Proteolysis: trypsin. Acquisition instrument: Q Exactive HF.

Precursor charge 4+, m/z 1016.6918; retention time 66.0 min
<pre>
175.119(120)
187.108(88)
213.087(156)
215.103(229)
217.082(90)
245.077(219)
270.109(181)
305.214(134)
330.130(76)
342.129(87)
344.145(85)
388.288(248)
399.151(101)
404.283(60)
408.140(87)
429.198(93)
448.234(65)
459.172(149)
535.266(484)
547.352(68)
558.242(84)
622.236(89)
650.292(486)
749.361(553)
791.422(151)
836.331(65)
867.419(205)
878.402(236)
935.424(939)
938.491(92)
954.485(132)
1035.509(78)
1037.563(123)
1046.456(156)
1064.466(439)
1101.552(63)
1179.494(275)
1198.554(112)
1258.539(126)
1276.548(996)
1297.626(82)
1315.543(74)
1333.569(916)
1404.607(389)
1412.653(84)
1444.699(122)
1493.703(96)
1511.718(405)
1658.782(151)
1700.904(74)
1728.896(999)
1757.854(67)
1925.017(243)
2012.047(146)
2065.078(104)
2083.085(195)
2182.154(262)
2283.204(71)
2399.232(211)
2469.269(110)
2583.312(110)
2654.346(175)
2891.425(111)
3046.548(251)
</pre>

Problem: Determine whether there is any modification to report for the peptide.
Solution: Yes. Present: a TMTpro tag on K10 and carbamidomethylation on C32.

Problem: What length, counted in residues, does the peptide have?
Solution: Length: 34 residues.

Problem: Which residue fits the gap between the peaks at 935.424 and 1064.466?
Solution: Between the peaks lies a gap of 129.042, matching glutamate (E), for which the residue mass is 129.043.

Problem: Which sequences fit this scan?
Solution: VDVDEYDENK(+304.21)FVDEEDGGDGQAGPDEGEVDSC(+57.02)LR
Reliability: 99%

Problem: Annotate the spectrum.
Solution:
1276.55,y11
935.42,y8
1333.57,y12
749.36,y6
650.29,y5
535.27,y4
1064.47,y9
1511.72,b10
1404.61,y13
1179.49,y10
878.40,y7
215.10,b2
245.08,internal DE
270.11,internal GPD
213.09,internal PD
1046.46,y9-H2O
1658.78,b11
791.42,internal DENK(+304.21)
459.17,internal DVDE
305.21,intact tag
1258.54,y11-H2O
175.12,y1
399.15,internal GPDE
1493.70,b10-H2O
429.20,b4
217.08,internal DE-CO
187.11,a2
342.13,internal PDE
408.14,internal DEY
344.15,internal VDE
558.24,b5
330.13,internal DVD
547.35,internal NK(+304.21)
1757.85,b12
448.23,y3
836.33,b7

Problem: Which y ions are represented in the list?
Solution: y1, y3, y4, y5, y6, y7, y8, y9, y10, y11, y12 and y13.